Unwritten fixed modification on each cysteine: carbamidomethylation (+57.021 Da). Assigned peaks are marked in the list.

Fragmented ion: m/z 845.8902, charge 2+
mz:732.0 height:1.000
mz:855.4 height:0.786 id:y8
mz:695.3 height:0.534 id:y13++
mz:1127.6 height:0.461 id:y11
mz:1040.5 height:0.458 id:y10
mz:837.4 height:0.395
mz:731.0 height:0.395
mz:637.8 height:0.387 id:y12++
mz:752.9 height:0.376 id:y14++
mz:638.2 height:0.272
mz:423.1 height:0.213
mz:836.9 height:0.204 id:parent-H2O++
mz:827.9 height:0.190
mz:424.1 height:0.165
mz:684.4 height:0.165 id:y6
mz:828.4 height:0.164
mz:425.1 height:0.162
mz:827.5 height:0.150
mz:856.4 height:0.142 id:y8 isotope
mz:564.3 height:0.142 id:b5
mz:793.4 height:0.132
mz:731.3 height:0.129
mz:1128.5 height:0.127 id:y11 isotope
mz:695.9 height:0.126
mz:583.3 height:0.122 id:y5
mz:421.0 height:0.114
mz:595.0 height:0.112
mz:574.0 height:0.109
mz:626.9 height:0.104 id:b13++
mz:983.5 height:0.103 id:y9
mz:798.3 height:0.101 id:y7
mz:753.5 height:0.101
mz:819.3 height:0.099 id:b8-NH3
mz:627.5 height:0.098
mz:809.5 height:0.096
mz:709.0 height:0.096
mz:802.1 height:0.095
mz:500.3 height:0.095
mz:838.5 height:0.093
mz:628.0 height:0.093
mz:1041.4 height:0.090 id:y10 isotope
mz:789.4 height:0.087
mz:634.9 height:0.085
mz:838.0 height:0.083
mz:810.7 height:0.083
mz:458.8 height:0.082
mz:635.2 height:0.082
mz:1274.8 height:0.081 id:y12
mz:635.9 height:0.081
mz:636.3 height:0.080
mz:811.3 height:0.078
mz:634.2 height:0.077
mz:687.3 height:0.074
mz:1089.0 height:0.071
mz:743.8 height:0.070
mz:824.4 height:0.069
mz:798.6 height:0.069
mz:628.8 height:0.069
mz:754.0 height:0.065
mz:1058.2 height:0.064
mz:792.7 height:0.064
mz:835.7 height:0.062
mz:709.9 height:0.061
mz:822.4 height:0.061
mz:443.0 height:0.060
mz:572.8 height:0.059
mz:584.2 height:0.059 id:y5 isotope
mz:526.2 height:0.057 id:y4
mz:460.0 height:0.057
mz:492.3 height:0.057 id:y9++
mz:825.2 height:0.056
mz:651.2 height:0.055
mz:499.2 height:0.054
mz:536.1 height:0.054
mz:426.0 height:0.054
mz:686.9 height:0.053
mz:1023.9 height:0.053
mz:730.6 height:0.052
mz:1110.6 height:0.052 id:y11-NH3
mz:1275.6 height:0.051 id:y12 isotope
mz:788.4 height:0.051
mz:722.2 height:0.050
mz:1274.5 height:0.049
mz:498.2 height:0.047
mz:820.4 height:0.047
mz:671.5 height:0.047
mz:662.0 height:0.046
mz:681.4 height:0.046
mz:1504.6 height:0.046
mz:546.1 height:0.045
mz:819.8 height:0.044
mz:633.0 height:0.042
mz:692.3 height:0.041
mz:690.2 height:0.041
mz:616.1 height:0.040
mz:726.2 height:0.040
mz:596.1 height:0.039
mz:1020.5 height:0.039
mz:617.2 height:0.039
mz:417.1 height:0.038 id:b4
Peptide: SVDDFSGKGNTGSYTR [0.99]
Modified residues: none
Chemical formula: C70H107N21O28
Calculated monoisotopic mass: 1689.7594 Da
Backbone bonds with an ion: 12 of 15
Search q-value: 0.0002

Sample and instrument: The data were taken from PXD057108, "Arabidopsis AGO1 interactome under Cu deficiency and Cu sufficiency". Source species: Arabidopsis thaliana. The sample: strain: Col-0; material: seedlings; time: 12 days growth; extract: Strep-Tactin affinity purification of TST-AGO1 complexes. Digestion was done with trypsin. Acquisition: CID on Orbitrap Fusion. Fragments were measured at unit resolution, so match them within 0.5 m/z.